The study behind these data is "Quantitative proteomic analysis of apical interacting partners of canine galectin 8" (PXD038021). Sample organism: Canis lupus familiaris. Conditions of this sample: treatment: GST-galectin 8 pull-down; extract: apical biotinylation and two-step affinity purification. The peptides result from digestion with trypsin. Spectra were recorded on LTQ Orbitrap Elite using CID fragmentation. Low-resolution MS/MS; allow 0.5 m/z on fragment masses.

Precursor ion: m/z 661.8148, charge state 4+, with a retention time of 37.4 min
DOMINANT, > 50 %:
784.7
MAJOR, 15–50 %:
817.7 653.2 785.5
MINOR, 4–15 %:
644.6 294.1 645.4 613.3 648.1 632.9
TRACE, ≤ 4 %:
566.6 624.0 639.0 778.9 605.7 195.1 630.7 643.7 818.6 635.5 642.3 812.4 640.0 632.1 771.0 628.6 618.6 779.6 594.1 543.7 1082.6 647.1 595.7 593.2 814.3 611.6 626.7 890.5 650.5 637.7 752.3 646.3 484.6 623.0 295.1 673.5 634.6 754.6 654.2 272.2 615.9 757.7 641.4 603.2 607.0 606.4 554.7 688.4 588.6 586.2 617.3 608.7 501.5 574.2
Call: GHVPC(+57.02)DSDRFQVDLQC(+57.02)GSSVKPR [0.99]
Modifications: carbamidomethylation on C5 and carbamidomethylation on C16; Monoisotopic mass: 2643.2282 Da; Mass error: +0.7 ppm; Share of listed intensity explained: 45%; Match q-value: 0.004
Fragment annotation: {"195.1": "b2", "294.1": "b3", "624.0": "y11^2", "650.5": "b11^2", "784.7": "y20^3", "817.7": "y21^3", "890.5": "y8"}